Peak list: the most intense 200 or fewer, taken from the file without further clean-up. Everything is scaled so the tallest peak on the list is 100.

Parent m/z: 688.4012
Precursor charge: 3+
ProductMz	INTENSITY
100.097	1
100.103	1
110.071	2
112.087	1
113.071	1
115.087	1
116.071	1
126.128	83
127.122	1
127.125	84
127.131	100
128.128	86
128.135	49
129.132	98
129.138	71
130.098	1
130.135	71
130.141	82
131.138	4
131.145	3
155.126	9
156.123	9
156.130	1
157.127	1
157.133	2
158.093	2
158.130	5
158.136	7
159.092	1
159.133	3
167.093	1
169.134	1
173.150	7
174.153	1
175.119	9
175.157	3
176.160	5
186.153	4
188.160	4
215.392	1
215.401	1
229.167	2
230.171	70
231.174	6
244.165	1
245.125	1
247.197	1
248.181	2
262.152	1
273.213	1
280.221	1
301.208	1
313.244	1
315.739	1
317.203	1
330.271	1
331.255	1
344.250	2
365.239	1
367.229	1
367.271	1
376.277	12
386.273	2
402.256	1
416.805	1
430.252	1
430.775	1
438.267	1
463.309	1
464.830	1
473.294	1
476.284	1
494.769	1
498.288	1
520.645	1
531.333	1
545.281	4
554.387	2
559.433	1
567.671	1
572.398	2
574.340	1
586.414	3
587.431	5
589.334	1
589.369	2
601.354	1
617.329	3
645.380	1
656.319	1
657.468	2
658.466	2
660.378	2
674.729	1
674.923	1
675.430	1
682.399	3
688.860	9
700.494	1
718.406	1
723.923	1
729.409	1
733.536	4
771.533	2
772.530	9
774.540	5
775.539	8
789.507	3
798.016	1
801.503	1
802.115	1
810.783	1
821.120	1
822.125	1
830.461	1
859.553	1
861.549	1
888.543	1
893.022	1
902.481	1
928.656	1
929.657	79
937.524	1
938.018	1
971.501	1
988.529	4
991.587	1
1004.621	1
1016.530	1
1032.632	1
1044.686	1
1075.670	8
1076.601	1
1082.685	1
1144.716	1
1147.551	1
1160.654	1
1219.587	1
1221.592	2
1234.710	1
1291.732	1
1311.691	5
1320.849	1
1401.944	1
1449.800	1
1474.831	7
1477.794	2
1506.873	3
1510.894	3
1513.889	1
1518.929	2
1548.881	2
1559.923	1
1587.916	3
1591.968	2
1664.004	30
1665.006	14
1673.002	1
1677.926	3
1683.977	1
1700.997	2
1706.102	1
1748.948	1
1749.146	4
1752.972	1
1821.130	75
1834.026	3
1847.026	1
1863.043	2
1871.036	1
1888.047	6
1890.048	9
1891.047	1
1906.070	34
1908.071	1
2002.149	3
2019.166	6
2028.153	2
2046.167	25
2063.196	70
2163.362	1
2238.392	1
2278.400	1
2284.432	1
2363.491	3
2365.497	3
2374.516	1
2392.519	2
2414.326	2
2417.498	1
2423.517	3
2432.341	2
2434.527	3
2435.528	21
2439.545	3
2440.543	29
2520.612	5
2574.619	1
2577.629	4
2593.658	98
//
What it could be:
#1 (tmt)-REIGTSDK(tmt)EILTSR: 90%
Theoretical neutral mass: 2062.1788 Da; Mass error: +1.4 ppm; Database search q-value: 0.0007; Taxon: Homo sapiens; Measured neutral mass: 2062.182 Da
Fragment annotation:
175.119 y1
262.152 y2
476.284 y4
589.369 y5
718.406 y6
1075.670 y7
1548.881 y12
1677.926 y13
386.273 b1
988.529 b7
494.769 b7++
1474.831 b9
1587.916 b10
1700.997 b11
158.093 y1-NH3
245.125 y2-NH3
830.461 y13-H2O++
498.288 b2-NH3
971.501 b7-NH3
729.409 b9-NH3++
1683.977 b11-NH3
893.022 b12-NH3++
1559.923 a10
1673.002 a11
682.399 precursor-H2O+++
2063.196 precursor
112.087 R-NH3 immonium
230.171 whole tag
126.128 tag reporter
127.122 tag reporter
127.125 tag reporter
127.131 tag reporter
128.128 tag reporter
128.135 tag reporter
129.132 tag reporter
129.138 tag reporter
130.135 tag reporter
130.141 tag reporter
131.138 tag reporter
131.145 tag reporter
231.174 whole tag 13C

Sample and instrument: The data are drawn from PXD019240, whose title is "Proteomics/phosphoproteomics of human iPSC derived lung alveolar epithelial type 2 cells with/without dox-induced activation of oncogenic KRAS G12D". Sampled organism(s): Homo sapiens. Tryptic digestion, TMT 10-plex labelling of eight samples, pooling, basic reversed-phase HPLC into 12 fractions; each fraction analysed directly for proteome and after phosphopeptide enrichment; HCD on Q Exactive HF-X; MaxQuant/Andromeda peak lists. Experimental condition: strain: iPSC line with NKX2-1 GFP and SFTPC tdTomato reporters; material: iPSC-derived alveolar epithelial type 2 cells; genotype: doxycycline-inducible KRAS G12D in AAVS1; extract: whole proteome; tmt mix: doxycycline vs vehicle. The protease used was trypsin. Instrument: Q Exactive HF-X. Charge deconvolution was applied to those fragments whose charge was readable.